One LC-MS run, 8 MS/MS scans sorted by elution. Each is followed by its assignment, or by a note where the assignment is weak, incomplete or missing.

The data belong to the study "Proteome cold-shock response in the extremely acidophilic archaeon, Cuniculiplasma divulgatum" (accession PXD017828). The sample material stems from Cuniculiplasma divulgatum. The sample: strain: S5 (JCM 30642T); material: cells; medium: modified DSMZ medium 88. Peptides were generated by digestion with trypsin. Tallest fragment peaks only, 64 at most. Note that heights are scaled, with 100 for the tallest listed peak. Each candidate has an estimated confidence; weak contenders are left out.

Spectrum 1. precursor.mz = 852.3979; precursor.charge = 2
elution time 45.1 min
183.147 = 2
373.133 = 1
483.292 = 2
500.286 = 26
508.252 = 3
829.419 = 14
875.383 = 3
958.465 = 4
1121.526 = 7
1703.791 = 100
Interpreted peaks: 829.419 = y7, 958.465 = y8, 1121.526 = y9, 373.133 = b3, 875.383 = b7, 1703.791 = precursor
Proposed sequence: ENEPIYEPSQDQVR
Match confidence: fairly high
Chemical formula: C72H110N20O28
Theoretical neutral mass: 1702.7798 Da

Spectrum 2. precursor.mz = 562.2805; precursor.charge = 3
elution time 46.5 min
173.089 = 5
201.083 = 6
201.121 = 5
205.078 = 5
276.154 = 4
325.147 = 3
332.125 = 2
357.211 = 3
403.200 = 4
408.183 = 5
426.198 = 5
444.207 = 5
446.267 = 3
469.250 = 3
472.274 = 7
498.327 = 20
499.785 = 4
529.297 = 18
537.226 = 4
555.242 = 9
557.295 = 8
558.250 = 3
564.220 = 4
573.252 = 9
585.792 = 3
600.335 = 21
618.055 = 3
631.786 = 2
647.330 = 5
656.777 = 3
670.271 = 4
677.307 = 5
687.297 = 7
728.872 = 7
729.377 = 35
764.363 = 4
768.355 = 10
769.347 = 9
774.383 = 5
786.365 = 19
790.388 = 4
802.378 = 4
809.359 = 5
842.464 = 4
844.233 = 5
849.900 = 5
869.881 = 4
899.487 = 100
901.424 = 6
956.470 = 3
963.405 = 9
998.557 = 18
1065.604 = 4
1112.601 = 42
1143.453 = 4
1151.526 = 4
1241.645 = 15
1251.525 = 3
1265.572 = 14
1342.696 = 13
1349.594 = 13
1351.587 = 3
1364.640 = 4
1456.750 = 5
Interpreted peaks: 276.154 = y2, 472.274 = y4, 529.297 = y5, 600.335 = y6, 729.377 = y7, 842.464 = y8, 899.487 = y9, 998.557 = y10, 499.785 = y10^2, 1112.601 = y11, 1241.645 = y12, 1342.696 = y13, 1456.750 = y14, 728.872 = y14^2, 444.207 = b4, 573.252 = b5, 687.297 = b6, 786.365 = b7, 956.470 = b9, 357.211 = y3-H2O, 325.147 = b3-H2O, 426.198 = b4-H2O, 555.242 = b5-H2O, 670.271 = b6-NH3, 768.355 = b7-H2O, 769.347 = b7-NH3, 201.121 = a2
Proposed sequence: EVNTENVGIEAGPVEK
Match confidence: high
Chemical formula: C71H117N19O28
Theoretical neutral mass: 1683.8315 Da

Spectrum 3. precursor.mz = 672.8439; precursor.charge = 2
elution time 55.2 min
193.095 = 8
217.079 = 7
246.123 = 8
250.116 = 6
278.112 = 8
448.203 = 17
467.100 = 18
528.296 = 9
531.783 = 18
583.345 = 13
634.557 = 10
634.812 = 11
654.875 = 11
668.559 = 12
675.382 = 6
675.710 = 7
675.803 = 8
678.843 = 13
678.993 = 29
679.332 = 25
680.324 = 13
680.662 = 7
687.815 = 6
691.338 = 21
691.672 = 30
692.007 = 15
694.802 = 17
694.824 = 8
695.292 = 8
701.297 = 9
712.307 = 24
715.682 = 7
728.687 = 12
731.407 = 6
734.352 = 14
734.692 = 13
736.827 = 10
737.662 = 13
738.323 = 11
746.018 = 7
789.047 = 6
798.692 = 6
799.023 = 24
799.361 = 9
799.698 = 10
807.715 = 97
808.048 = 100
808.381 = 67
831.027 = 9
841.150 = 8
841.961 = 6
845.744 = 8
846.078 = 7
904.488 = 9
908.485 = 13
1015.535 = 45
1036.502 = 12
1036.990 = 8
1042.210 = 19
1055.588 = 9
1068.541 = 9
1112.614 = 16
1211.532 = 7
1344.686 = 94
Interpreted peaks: 1015.535 = y9, 217.079 = b2, 1344.686 = precursor
Proposed sequence: ESIPEATEILDK
Match confidence: low

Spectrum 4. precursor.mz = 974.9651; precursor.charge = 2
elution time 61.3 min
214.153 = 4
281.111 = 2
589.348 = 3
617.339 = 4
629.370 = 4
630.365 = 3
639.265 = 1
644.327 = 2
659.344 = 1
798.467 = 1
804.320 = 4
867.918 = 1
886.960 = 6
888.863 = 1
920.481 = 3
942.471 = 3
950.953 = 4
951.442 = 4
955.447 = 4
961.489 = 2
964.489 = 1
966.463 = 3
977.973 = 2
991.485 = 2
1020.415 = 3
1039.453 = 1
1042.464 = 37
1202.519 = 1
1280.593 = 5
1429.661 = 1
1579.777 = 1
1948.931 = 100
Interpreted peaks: 639.265 = y5, 1039.453 = y9, 1202.519 = y10, 1429.661 = y12, 966.463 = precursor-NH3^2, 1948.931 = precursor
Proposed sequence: VSYGLNLYTGEIEDM[Oxidation]TK
Match confidence: fairly high
Chemical formula: C85H133N19O31S
Theoretical neutral mass: 1947.9136 Da

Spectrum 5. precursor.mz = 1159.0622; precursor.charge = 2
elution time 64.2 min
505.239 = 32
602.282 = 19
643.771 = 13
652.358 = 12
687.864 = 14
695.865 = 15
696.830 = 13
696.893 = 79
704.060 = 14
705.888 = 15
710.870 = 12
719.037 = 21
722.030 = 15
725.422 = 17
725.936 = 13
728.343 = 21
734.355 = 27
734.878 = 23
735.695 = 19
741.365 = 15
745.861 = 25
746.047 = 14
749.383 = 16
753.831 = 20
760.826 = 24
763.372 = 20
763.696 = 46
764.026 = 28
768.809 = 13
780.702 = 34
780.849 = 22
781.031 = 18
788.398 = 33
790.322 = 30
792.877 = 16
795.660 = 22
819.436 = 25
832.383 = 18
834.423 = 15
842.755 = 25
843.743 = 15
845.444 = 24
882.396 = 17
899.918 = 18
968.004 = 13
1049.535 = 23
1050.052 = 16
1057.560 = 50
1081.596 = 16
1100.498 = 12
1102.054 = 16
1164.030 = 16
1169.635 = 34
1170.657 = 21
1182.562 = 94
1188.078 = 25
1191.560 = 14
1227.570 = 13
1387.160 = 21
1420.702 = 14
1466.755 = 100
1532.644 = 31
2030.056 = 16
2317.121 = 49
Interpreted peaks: 734.355 = y8, 1102.054 = y21^2, 1420.702 = b14, 2317.121 = precursor
Proposed sequence: GGLDSAIYITTAQEYDGSLSGAK
Match confidence: low

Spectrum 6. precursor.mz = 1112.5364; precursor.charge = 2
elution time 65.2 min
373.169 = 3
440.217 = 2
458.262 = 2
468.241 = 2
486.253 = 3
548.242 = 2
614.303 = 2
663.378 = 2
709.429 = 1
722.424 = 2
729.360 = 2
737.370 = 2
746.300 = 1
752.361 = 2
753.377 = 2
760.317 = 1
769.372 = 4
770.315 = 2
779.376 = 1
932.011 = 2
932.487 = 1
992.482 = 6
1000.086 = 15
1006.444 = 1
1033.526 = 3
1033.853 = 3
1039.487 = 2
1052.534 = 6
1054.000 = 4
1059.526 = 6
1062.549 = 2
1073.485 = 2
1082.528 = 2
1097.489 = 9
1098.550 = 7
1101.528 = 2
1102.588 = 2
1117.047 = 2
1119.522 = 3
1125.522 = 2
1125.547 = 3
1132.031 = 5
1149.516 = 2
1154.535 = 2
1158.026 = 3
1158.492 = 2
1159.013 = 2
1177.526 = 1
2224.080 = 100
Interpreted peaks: 992.482 = y9, 373.169 = b4, 1006.444 = b9, 1119.522 = b10, 1054.000 = y19-H2O^2, 760.317 = b7-H2O, 1101.528 = b10-H2O, 2224.080 = precursor
Proposed sequence: VSEGEEFEVIIPDSSTMQVK
Match confidence: low

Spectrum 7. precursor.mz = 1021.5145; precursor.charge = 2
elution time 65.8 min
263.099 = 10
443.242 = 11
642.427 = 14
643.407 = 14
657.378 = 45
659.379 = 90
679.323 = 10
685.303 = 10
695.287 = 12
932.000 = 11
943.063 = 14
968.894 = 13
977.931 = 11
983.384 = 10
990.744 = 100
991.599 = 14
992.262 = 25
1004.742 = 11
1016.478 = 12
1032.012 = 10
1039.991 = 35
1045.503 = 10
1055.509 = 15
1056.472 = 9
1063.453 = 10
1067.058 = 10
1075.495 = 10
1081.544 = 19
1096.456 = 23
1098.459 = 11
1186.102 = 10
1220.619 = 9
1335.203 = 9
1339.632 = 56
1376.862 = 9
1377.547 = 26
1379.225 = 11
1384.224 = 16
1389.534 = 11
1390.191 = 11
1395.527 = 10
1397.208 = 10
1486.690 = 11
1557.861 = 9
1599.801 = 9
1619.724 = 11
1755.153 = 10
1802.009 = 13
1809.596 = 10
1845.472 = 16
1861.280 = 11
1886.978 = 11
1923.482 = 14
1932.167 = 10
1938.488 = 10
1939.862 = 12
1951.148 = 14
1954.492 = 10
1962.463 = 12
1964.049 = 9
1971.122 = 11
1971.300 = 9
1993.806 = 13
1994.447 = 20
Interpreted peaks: 1339.632 = y13, 1486.690 = y14, 1599.801 = y15, 443.242 = b4
Proposed sequence: LSEIIFPATNVTSC[Carbamidomethyl]TFGGK
Match confidence: low

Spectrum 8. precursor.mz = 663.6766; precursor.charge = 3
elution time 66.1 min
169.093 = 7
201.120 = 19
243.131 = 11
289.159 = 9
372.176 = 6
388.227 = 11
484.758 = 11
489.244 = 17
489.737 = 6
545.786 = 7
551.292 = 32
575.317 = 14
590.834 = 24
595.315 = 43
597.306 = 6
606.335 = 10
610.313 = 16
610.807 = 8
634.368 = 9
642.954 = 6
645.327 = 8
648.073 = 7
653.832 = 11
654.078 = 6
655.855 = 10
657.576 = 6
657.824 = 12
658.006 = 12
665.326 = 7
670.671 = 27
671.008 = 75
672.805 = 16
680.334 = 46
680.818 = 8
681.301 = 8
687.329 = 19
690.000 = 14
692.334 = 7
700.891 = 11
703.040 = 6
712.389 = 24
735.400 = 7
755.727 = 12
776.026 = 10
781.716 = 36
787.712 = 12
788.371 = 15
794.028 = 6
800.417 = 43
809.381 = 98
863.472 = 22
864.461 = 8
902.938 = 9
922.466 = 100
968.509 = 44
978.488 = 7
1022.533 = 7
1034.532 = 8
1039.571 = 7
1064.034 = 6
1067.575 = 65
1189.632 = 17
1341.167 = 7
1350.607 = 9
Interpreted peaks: 289.159 = y2, 388.227 = y3, 551.292 = y4, 680.334 = y5, 809.381 = y6, 922.466 = y7, 1189.632 = y10, 595.315 = y10^2, 687.329 = b6, 800.417 = b7, 968.509 = b9, 484.758 = b9^2, 1067.575 = b10, 590.834 = b11^2, 658.006 = precursor-NH3^3, 372.176 = internal-LEE
Proposed sequence: SKNEVEIPAVLEEYVNR
Match confidence: high
Chemical formula: C87H141N23O30
Theoretical neutral mass: 1988.0215 Da